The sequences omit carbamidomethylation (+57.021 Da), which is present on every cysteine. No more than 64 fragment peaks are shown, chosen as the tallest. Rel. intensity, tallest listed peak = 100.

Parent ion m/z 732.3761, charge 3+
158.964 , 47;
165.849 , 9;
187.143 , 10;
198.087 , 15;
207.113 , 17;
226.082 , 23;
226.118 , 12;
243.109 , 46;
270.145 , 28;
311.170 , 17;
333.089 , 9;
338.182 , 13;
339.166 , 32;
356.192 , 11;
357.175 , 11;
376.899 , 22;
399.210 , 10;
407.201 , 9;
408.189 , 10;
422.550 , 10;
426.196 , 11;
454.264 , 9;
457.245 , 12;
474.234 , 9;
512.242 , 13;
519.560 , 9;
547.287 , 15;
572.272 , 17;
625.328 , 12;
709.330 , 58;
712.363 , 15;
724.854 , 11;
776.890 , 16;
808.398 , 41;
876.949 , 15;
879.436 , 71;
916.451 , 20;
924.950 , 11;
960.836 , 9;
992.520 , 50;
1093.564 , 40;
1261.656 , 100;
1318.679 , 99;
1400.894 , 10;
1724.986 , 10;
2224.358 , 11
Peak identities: 226.08 is b2-NH3, 226.12 is internal GPA, 243.11 is b2, 270.15 is internal PAT, 338.18 is b3-H2O, 339.17 is b3-NH3, 356.19 is b3, 426.20 is b4-NH3, 454.26 is internal PATLA, 457.25 is y3, 512.24 is b5-H2O, 547.29 is y9++, 572.27 is y4, 625.33 is b6-H2O, 709.33 is y5, 712.36 is b7-H2O, 776.89 is y14++, 808.40 is y6, 876.95 is y16++, 879.44 is y7, 916.45 is b9-H2O, 992.52 is y8, 1093.56 is y9, 1261.66 is y11, 1318.68 is y12
Ranking: {"QNLSSLSFGPATLAVHDYFK": "99%"}
Modifications: none
Formula: C101H151N25O30
Calculated monoisotopic mass: 2194.1059 Da
Intensity explained: 74%
Bonds covered: 13 of 19
Source protein: Uncharacterized protein (NVIE_021730, A0A060HLV0)
Position in protein: 640-659
Organism: Nitrososphaera viennensis

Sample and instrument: Material from Nitrososphaera viennensis EN76 was analysed. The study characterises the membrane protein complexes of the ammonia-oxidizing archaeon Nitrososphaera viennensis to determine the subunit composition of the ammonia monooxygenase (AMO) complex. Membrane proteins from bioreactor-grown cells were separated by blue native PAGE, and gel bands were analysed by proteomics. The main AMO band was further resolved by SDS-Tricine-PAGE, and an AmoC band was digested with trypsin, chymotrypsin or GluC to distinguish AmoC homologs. Peptides were produced with trypsin as the protease. Instrument of acquisition: Q Exactive HF. The peak lists were processed by MaxQuant, which moves fragments of known charge to their 1+ m/z.